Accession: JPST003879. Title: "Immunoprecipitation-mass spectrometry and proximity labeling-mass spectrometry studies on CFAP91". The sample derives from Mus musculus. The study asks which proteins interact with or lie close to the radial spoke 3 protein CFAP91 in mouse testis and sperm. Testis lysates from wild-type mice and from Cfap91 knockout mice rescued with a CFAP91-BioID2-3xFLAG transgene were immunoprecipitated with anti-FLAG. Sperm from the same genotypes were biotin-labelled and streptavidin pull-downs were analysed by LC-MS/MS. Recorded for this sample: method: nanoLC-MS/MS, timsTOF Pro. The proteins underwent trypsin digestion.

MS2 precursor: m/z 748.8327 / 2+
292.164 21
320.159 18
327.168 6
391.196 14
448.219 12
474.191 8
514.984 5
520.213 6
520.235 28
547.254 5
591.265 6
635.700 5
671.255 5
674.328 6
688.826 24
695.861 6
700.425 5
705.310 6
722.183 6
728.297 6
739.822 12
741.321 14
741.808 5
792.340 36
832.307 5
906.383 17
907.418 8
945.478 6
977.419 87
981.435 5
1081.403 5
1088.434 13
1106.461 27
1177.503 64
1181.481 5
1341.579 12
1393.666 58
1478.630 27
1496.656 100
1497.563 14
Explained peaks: y4 at 448.22, y8 at 906.38, y9 +A at 977.42, y10 +E at 1106.46, y11 +A at 1177.50, b2 +[+57.0215]-VY at 320.16, b3 +A at 391.20, b4 +E at 520.24, b5 +A at 591.27, b6 +N at 705.31, b7 +S at 792.34, y10-H2O at 1088.43, a2 at 292.16, parent-H2O++ at 739.82, parent at 1496.66
Possible peptides:
  [+57.0215]-VYAEANSQESADR, probability 0.70
  other, probability 0.30
Measured neutral mass: 1495.651 Da